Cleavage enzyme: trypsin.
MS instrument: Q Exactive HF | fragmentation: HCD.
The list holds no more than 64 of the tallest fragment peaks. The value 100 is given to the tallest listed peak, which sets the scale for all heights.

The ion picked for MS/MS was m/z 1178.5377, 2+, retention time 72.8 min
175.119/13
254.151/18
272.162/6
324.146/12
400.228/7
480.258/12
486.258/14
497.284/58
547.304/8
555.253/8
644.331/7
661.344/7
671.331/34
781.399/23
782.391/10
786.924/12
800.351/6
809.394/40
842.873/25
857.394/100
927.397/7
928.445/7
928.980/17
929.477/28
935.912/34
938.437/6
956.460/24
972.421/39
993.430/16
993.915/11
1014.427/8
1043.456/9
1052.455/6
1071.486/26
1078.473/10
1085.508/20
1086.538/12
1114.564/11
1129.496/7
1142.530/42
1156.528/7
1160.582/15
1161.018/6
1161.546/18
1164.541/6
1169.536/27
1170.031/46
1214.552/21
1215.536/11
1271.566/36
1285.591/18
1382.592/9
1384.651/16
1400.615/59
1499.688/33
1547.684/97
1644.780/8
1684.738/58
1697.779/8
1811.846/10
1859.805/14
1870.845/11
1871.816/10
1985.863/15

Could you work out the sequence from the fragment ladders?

The precursor ion (m/z 1178.5377, charge 2+) has a neutral mass of 2355.061 Da.

y ladder as read from the C-terminus, with water plus a proton (19.018) as the base:
y1 175.119: +156.101 = R
y3 400.228: +225.109 = perhaps P + Q (order unknown)
y4 497.284: +97.056 = P
y5 671.331: +174.047 = C(+71.04)
y(n) 857.394: +186.063 = perhaps W, or A + D, or E + G (order unknown)
y(n) 972.421: +115.027 = D
y(n) 1071.486: +99.065 = V
y(n) 1142.530: +71.044 = A
y(n) 1271.566: +129.036 = E
y(n) 1400.615: +129.049 = E
y(n) 1547.684: +147.069 = F
y(n) 1684.738: +137.054 = H
y(n) 1985.863: +301.125 = perhaps D + W (order unknown)
Remainder from the last y ion to MH+: 370.21 = an unresolved gap

b series (read from the N-terminus; start 1.007, a proton):
b(n) 272.162: +271.155 = an unresolved gap
b(n) 486.258: +214.096 = perhaps D + V (order unknown)
b(n) 809.394: +323.136 = perhaps H + W (order unknown)
b(n) 956.460: +147.066 = F
b(n) 1085.508: +129.048 = E
b(n) 1214.552: +129.044 = E
b(n) 1285.591: +71.039 = A
b(n) 1384.651: +99.060 = V
b(n) 1499.688: +115.037 = D
b(n) 1859.805: +360.117 = perhaps C(+71.04) + W (order unknown)

b 272.162 plus y 1985.863 differs from the neutral mass plus two protons by 99.05 = V
b 486.258 plus y 1985.863 differs from the neutral mass plus two protons by 115.05 = D
b 486.258 plus y 1684.738 differs from the neutral mass plus two protons by 186.08 = W

That gives (271.155 Da)VDWHFEEAVD(186.063 Da)C(pam)P(225.109 Da)R; these steps do not settle the rest.

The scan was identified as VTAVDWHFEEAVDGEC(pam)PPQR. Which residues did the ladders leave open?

The gap of 271.155 is VTA, calculated 271.153.
The gap of 186.063 is GE, calculated 186.064.
The gap of 225.109 is PQ, calculated 225.111.
The whole peptide comes to 2355.059 Da, against 2355.061 measured.

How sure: very strong, 99%
Matched peaks: 175.119 -> y1; 400.228 -> y3; 497.284 -> y4; 671.331 -> y5; 857.394 -> y7; 972.421 -> y8; 1071.486 -> y9; 1142.530 -> y10; 1271.566 -> y11; 1400.615 -> y12; 1547.684 -> y13; 1684.738 -> y14; 842.873 -> y14(2+); 1870.845 -> y15; 935.912 -> y15(2+); 1985.863 -> y16; 993.430 -> y16(2+); 1078.473 -> y18(2+); 272.162 -> b3; 486.258 -> b5; 809.394 -> b7; 956.460 -> b8; 1085.508 -> b9; 1214.552 -> b10; 1285.591 -> b11; 1384.651 -> b12; 1499.688 -> b13; 1859.805 -> b16; 480.258 -> y4-NH3; 1382.592 -> y12-H2O; 927.397 -> y15-NH3(2+); 254.151 -> b3-H2O; 781.399 -> a7; 1169.536 -> prec-H2O(2+); 1170.031 -> prec-NH3(2+); 324.146 -> WH internal